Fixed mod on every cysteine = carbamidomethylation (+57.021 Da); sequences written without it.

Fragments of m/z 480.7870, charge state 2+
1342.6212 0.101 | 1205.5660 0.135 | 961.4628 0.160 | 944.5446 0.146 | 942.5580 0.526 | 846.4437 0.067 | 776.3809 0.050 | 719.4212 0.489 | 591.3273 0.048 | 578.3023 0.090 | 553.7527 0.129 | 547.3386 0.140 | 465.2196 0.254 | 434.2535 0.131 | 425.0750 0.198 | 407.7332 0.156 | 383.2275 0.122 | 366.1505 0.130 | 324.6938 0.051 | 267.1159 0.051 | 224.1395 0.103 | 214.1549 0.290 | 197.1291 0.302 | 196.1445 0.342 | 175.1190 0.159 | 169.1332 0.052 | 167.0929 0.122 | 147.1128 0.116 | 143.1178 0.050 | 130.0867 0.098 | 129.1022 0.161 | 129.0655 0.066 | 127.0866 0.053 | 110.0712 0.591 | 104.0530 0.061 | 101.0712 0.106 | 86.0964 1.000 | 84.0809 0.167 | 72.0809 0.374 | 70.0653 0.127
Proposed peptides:
* QIATIMRK (secure)
Modified residues: none
Formula: C41H77N13O11S
Mass error: +0.9 ppm
Matched intensity: 41%
Bonds covered: 5 of 7
Neutral mass: 959.559 Da
Order not fixed by the main ion series: Q1-I2, M6-R7
Fragment ions:
147.1128 → y1+
434.2535 → y3+
547.3386 → y4+
324.6938 → y5++
719.4212 → y6+
407.7332 → b7++
129.1022 → y1-H2O+
130.0867 → y1-NH3+
224.1395 → b2-H2O+
101.0712 → a1+
214.1549 → a2+
84.0809 → Imm-K-NH3
86.0964 → Imm-L/I
104.0530 → Imm-M

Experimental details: Sample conditions: organism: Helicobacter pylori. Enzyme: trypsin.